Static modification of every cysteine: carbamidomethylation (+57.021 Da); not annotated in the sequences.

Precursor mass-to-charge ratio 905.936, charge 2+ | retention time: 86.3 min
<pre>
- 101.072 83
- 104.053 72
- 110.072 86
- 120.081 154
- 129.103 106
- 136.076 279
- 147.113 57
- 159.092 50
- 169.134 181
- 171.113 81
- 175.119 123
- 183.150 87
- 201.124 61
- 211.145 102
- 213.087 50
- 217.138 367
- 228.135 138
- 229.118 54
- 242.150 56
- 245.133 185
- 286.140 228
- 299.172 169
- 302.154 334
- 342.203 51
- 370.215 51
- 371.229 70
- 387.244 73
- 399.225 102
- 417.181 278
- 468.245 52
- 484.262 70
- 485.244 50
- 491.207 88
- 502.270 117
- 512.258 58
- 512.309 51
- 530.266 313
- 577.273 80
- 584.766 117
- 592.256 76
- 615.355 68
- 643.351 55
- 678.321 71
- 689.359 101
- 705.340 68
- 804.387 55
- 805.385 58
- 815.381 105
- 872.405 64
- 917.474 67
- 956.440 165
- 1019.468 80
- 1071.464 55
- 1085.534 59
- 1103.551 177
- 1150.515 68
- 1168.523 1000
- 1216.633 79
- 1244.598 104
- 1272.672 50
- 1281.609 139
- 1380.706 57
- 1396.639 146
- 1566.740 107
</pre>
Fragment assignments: 104.053 immonium M; 110.072 immonium H; 120.081 immonium F; 171.113 internal GL; 183.150 internal LP-CO; 201.124 internal LD-CO; 211.145 internal LP; 213.087 internal PD; 217.138 a2; 229.118 internal LD; 245.133 b2; 286.140 internal GLD; 302.154 b3; 342.203 internal LDL; 399.225 internal GLDL; 417.181 internal MGLD; 491.207 y4; 502.270 a5; 512.258 b5-H2O; 530.266 b5; 577.273 internal PDGGHL; 584.766 y11++; 592.256 y5; 615.355 a6; 643.351 b6; 705.340 y6; 956.440 y9; 1071.464 y10; 1150.515 y11-H2O; 1168.523 y11; 1281.609 y12; 1396.639 y13; 1566.740 y15
Ranked matches:
* IMGLDLPDGGHLTHGFM (confidence 0.99)
Modifications: none | Molecular formula: C80H123N21O23S2 | Theoretical neutral mass: 1809.8542 Da | Intensity explained: 64% | Cleavages seen: 10 of 16 | Protein match: Serine hydroxymethyltransferase, cytosolic (SHMT1, P34896) | Position in protein: 138-154 | Precursor neutral mass: 1809.857 Da | Stretches of unproven order: I1-M2, G9-H11, H14-M17

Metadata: Organism of origin: Homo sapiens. Conditions of this sample: material: kidney tissue; method: LC-MS/MS, Q Exactive HF. Tandem mass spectra were obtained by HCD.